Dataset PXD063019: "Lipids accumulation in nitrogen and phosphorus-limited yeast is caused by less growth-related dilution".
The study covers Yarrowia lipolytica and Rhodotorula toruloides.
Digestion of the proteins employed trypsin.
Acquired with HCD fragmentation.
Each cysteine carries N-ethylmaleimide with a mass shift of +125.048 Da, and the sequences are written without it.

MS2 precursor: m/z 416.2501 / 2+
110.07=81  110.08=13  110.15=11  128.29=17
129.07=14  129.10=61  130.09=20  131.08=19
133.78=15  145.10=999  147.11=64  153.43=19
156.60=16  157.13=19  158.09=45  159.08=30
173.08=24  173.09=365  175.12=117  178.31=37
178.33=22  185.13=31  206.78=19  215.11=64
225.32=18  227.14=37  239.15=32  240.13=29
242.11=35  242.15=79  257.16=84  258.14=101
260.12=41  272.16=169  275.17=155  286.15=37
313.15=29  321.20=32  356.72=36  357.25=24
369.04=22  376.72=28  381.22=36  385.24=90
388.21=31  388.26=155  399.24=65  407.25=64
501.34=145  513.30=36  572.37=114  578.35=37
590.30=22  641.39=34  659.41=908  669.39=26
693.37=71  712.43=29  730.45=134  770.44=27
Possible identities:
- TASALLQK | secure
PTMs: none
Formula: C36H66N10O12
Theoretical neutral mass: 830.4862 Da
Precursor mass error: -0.6 ppm
Intensity explained: 79%
Observed mass: 830.486 Da
Residues whose order the peaks leave open: none
Peak identities:
110.07=81[?]  110.08=13[?]  110.15=11[?]  128.29=17[?]
129.07=14[?]  129.10=61[y1-H2O]  130.09=20[y1-NH3]  131.08=19[int AS-CO]
133.78=15[?]  145.10=999[a2]  147.11=64[y1]  153.43=19[?]
156.60=16[?]  157.13=19[int AL-CO]  158.09=45[?]  159.08=30[int AS]
173.08=24[?]  173.09=365[b2]  175.12=117[?]  178.31=37[?]
178.33=22[?]  185.13=31[int AL]  206.78=19[?]  215.11=64[?]
225.32=18[?]  227.14=37[?]  239.15=32[?]  240.13=29[?]
242.11=35[b3-H2O]  242.15=79[int LQ]  257.16=84[y2-H2O]  258.14=101[y2-NH3]
260.12=41[b3]  272.16=169[int SAL]  275.17=155[y2]  286.15=37[?]
313.15=29[b4-H2O]  321.20=32[y6-H2O(2+)]  356.72=36[y7-H2O(2+)]  357.25=24[?]
369.04=22[?]  376.72=28[?]  381.22=36[?]  385.24=90[int SALL]
388.21=31[?]  388.26=155[y3]  399.24=65[?]  407.25=64[precursor-H2O(2+)]
501.34=145[y4]  513.30=36[?]  572.37=114[y5]  578.35=37[?]
590.30=22[?]  641.39=34[y6-H2O]  659.41=908[y6]  669.39=26[?]
693.37=71[?]  712.43=29[y7-H2O]  730.45=134[y7]  770.44=27[?]